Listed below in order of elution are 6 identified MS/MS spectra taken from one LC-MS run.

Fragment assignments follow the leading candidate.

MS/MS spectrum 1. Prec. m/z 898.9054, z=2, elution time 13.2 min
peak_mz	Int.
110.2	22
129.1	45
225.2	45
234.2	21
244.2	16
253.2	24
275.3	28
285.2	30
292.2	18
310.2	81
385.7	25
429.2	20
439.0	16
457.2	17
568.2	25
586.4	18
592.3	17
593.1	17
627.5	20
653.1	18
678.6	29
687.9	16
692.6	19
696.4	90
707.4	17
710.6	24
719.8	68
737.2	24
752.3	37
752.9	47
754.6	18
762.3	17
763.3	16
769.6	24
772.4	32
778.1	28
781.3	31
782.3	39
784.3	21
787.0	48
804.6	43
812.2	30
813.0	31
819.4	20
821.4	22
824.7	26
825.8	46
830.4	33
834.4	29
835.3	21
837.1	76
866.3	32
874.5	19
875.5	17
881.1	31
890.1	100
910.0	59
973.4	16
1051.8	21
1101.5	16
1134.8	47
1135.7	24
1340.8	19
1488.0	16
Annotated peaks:
| m/z | ion |
|---|---|
| 275.3 | y2 |
| 592.3 | y5 |
| 707.4 | y6 |
| 804.6 | y7 |
| 787.0 | y13 2+ |
| 830.4 | y14 2+ |
| 225.2 | b2 |
| 825.8 | b14 2+ |
| 129.1 | y1-H2O |
| 778.1 | y13-H2O 2+ |
| 890.1 | precursor-H2O 2+ |
Match: HSPFC(cam)HINPDSDDKK (prob. 99%)
Monoisotopic mass: 1795.7948 Da | Precursor error: +0.8 ppm | Matched intensity: 23% | Protein match: Probable serine protease do-like (degP, P57322) | Protein positions: 95-109 | Observed mass: 1795.796 Da

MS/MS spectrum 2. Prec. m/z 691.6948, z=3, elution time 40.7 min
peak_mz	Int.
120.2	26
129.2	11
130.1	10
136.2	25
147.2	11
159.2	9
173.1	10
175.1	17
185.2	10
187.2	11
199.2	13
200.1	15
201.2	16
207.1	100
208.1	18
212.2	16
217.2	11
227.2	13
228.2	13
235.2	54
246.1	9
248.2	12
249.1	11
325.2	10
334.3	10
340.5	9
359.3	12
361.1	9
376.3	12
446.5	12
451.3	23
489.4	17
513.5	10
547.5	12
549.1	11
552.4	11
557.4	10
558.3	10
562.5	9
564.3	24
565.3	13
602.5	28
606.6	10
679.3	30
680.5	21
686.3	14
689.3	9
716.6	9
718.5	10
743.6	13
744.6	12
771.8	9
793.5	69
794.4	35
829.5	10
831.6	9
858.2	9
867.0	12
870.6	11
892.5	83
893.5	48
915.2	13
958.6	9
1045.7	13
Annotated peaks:
| m/z | ion |
|---|---|
| 147.2 | y1 |
| 248.2 | y2 |
| 376.3 | y3 |
| 489.4 | y4 |
| 602.5 | y5 |
| 829.5 | y7 |
| 958.6 | y8 |
| 1045.7 | y9 |
| 246.1 | b3 |
| 361.1 | b4 |
| 129.2 | y1-H2O |
| 359.3 | y3-NH3 |
| 557.4 | b6-H2O |
Match: SGTDTIEPNLSENLLIQTK (prob. 90%)
Monoisotopic mass: 2072.0637 Da | Precursor error: -0.6 ppm | Matched intensity: 14% | Protein match: Flagellar biosynthesis protein FlhA (flhA, P57335) | Protein positions: 619-637 | Observed mass: 2072.063 Da

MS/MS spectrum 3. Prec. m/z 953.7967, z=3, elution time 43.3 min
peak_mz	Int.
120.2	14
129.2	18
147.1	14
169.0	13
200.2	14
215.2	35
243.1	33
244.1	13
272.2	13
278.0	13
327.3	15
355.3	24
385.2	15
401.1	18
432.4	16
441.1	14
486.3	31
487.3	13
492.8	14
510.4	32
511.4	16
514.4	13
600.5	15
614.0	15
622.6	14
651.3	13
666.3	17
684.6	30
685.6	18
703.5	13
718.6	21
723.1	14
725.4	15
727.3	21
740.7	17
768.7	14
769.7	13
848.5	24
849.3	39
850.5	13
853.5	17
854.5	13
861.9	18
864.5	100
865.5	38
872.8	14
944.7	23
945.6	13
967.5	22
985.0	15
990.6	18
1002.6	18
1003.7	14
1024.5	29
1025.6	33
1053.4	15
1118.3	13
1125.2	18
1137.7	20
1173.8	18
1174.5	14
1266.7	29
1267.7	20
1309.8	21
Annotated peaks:
| m/z | ion |
|---|---|
| 147.1 | y1 |
| 510.4 | y4 |
| 666.3 | y6 |
| 864.5 | y8 |
| 1024.5 | y9 |
| 1137.7 | y10 |
| 1266.7 | y11 |
| 944.7 | y17 2+ |
| 1173.8 | y21 2+ |
| 243.1 | b2 |
| 514.4 | b5 |
| 684.6 | b13 2+ |
| 861.9 | b16 2+ |
| 129.2 | y1-H2O |
| 215.2 | a2 |
| 486.3 | a5 |
| 120.2 | immonium F |
| 865.5 | y8 isotope |
| 1267.7 | y11 isotope |
Match: IEDGVLESEHSGNLIELC(cam)PTGVFTDK (prob. 90%)
Monoisotopic mass: 2858.3644 Da | Precursor error: +1.4 ppm | Matched intensity: 42% | Protein match: NADH-quinone oxidoreductase subunit G (nuoG, P57257) | Protein positions: 184-209 | Observed mass: 2858.368 Da

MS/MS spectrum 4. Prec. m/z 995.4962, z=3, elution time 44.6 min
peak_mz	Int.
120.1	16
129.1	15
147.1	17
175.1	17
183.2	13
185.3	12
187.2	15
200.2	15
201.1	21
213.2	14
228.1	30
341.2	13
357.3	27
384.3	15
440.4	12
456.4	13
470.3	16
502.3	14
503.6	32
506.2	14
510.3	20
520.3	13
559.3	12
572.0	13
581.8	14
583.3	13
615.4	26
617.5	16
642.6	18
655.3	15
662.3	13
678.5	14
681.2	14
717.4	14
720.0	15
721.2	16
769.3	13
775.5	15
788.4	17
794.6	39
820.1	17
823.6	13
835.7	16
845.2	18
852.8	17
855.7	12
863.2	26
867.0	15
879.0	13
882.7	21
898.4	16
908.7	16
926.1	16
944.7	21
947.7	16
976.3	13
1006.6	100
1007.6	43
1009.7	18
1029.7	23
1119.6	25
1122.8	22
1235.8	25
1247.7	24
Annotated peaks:
| m/z | ion |
|---|---|
| 175.1 | y1 |
| 510.3 | y4 |
| 794.6 | y7 |
| 1006.6 | y9 |
| 1119.6 | y10 |
| 1247.7 | y11 |
| 717.4 | b7 |
| 788.4 | b8 |
| 820.1 | b16 2+ |
| 357.3 | b4-H2O |
| 1029.7 | b20-H2O 2+ |
| 120.1 | immonium F |
| 1007.6 | y9 isotope |
Match: TDASKDVAINGSGFFQVQLPDGNIAYTR (prob. 90%)
Monoisotopic mass: 2983.4676 Da | Precursor error: -0.3 ppm | Matched intensity: 31% | Protein match: Flagellar basal-body rod protein FlgG (flgG, P57424) | Protein positions: 89-116 | Observed mass: 2983.467 Da

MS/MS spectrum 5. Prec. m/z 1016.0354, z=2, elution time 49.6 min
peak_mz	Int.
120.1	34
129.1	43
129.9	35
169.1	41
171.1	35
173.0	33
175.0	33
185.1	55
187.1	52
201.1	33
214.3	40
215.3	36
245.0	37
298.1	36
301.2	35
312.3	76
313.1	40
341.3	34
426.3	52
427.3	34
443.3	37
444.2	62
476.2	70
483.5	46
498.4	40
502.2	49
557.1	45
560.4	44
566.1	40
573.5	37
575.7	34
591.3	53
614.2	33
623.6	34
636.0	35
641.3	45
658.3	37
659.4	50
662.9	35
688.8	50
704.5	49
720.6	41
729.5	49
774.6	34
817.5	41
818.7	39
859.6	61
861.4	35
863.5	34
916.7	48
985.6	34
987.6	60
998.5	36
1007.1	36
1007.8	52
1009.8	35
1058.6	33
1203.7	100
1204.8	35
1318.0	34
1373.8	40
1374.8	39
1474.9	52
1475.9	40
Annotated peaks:
| m/z | ion |
|---|---|
| 175.0 | y1 |
| 476.2 | y4 |
| 591.3 | y5 |
| 704.5 | y6 |
| 817.5 | y7 |
| 1203.7 | y11 |
| 1373.8 | y13 |
| 1474.9 | y14 |
| 444.2 | b4 |
| 658.3 | b6 |
| 298.1 | b3-NH3 |
| 426.3 | b4-H2O |
| 916.7 | y8 or y17 2+ |
| 1007.1 | precursor-H2O 2+ |
| 1204.8 | y11 isotope |
| 1374.8 | y13 isotope |
| 1475.9 | y14 isotope |
Match: QADELTGLSSIVILDTAER (prob. 99%)
Monoisotopic mass: 2030.0532 Da | Precursor error: +1.5 ppm | Matched intensity: 30% | Protein match: DNA-directed RNA polymerase subunit beta' (rpoC, P57145) | Protein positions: 1049-1067 | Observed mass: 2030.056 Da

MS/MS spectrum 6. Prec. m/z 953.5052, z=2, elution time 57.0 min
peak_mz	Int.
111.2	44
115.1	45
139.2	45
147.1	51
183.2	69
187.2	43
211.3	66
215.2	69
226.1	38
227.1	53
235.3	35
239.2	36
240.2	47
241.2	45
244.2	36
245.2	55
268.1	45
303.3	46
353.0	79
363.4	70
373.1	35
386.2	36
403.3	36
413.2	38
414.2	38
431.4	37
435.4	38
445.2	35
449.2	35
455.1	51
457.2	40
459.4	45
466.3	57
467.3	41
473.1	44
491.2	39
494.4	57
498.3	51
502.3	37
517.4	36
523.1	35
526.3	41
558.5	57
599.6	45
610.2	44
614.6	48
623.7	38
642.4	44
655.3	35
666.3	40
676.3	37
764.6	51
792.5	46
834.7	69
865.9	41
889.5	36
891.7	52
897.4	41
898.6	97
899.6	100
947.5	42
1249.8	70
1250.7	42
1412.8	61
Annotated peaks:
| m/z | ion |
|---|---|
| 1249.8 | y11 |
| 1412.8 | y12 |
| 268.1 | b3 |
| 494.4 | b5 |
| 363.4 | b4-H2O |
| 240.2 | a3 |
| 1250.7 | y11 isotope |
Match: LGPLLYAEEEGEIFLGR (prob. 90%)
Monoisotopic mass: 1904.9884 Da | Precursor error: +3.9 ppm | Matched intensity: 13% | Protein match: ATP-dependent zinc metalloprotease FtsH (ftsH, P57462) | Protein positions: 513-529 | Observed mass: 1904.996 Da

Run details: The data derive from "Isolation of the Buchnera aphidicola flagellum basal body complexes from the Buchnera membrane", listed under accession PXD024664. The sample originates from Buchnera aphidicola str. APS (Acyrthosiphon pisum). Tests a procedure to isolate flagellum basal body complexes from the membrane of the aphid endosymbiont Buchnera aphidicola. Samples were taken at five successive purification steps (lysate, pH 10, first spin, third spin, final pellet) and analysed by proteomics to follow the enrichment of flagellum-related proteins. Sample conditions: strain: APS (symbiont of Acyrthosiphon pisum); material: Buchnera cells isolated from pea aphids; host: Acyrthosiphon pisum line LSR1, 4th instar. The proteins underwent trypsin digestion. Instrument for these spectra: Orbitrap Fusion. Expect fragment mass errors of up to 0.5 m/z.